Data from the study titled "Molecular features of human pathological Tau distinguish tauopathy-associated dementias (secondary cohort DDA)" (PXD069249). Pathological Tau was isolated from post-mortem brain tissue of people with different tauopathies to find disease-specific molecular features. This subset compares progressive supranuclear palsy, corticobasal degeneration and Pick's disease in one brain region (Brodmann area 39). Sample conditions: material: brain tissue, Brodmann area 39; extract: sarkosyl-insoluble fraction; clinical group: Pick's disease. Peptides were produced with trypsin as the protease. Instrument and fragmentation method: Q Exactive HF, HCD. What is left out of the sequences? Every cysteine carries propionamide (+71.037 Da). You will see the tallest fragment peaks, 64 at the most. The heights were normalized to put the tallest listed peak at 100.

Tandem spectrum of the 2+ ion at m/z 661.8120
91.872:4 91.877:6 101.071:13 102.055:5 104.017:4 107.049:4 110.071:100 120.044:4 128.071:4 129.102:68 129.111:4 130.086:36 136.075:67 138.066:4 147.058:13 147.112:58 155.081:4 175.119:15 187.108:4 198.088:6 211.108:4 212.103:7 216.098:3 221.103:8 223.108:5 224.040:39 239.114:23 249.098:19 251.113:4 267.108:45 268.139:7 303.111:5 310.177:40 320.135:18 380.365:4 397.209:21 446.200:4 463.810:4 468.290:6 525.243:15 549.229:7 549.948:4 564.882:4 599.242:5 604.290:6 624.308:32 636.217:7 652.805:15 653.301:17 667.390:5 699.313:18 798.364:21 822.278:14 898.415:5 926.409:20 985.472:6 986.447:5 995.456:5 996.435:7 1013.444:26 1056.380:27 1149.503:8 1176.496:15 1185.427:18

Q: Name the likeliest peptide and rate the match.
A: (pyro)-QRQEVCQSYK [99%]

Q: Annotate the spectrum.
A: 129.102 y1-H2O | 136.075 immonium Y | 147.112 y1 | 310.177 y2 | 130.086 y1-NH3 | 624.308 b5 | 1013.444 b8 | 798.364 b6 | 397.209 y3 | 926.409 b7 | 699.313 y5 | 653.301 parent-NH3²⁺ | 525.243 b4 | 1176.496 b9 | 652.805 parent-H2O²⁺ | 101.071 immonium Q | 996.435 b8-NH3 | 268.139 b2 | 198.088 internal-QS-H2O | 303.111 internal-CQ | 995.456 b8-H2O | 898.415 a7 | 102.055 immonium E | 251.113 b2-NH3 | 216.098 internal-QS

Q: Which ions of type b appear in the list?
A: b2, b4, b5, b6, b7, b8 and b9.